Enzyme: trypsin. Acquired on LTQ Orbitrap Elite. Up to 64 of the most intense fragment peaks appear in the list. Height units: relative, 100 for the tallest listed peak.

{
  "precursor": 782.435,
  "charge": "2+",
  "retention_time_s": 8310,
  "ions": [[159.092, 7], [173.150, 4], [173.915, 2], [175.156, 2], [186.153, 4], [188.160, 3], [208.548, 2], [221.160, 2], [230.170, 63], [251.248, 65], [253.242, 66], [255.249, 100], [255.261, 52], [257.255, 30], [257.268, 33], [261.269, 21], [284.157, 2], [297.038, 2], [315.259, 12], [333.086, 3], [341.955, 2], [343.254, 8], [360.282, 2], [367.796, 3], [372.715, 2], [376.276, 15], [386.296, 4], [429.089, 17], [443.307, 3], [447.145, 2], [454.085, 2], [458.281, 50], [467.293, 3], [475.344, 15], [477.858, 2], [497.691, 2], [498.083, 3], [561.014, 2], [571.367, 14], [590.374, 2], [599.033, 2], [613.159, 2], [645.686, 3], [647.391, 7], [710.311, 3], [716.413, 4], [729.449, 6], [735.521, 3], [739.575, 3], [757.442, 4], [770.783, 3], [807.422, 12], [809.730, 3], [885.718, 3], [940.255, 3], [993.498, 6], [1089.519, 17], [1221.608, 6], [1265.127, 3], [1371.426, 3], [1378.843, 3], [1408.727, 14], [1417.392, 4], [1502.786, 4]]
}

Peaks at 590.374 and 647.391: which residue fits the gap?
Measured gap 57.017 versus residue mass 57.021: a match to glycine (G).

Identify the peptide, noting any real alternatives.
(tmt)-LDLWC(cam)GDVK(tmt)
Posterior probability: 0.99

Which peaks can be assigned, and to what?
159.09	immonium W
230.17	cleaved tag
315.26	a1+
333.09	internal C(cam)GD
343.25	b1+
376.28	y1+
458.28	b2+
475.34	y2+
571.37	b3+
590.37	y3+
647.39	y4+
729.45	a4+
757.44	b4+
807.42	y5+
993.50	y6+
1089.52	b7+
1221.61	y8+